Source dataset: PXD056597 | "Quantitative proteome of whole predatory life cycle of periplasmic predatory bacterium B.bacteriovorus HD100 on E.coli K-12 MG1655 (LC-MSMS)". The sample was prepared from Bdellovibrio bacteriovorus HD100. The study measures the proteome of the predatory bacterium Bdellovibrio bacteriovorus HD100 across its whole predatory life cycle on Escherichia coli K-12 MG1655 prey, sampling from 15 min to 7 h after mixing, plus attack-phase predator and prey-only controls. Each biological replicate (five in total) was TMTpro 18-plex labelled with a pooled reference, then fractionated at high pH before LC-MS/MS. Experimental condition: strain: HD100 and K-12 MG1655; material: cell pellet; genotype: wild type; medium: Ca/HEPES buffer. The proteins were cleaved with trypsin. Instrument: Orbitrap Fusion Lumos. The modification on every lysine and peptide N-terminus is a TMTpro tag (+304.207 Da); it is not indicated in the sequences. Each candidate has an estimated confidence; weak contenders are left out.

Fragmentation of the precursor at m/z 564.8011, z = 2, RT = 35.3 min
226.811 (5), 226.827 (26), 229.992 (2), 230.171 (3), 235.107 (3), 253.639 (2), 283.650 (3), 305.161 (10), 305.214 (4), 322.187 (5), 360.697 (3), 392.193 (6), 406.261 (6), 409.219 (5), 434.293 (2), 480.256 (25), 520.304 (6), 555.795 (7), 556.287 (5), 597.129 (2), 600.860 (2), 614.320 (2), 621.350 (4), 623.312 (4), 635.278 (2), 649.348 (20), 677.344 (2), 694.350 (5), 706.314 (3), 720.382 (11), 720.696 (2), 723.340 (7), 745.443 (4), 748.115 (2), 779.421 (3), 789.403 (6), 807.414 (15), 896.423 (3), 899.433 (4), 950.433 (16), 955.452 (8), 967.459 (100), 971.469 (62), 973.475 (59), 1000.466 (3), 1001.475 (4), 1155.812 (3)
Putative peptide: TNEASFR (0.99)
Modifications: only the fixed ones
Chemical formula: C42[13C]7H78N12[15N]2O16
Calculated mass: 1127.5896 Da
Share of listed intensity explained: 30%
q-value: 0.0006
From protein: Magnesium and cobalt transport protein (corA, Q6MP36)
Location: 232-238
Neutral mass: 1127.588 Da
Marked peaks: 305.161 (y2-NH3), 305.214 (tag ion), 322.187 (y2), 392.193 (y3-NH3), 406.261 (b1), 409.219 (y3), 480.256 (y4), 520.304 (b2), 555.795 (prec-H2O++), 556.287 (prec-NH3++), 621.350 (a3), 649.348 (b3), 706.314 (y6-NH3), 720.382 (b4), 723.340 (y6), 779.421 (a5), 789.403 (b5-H2O), 807.414 (b5)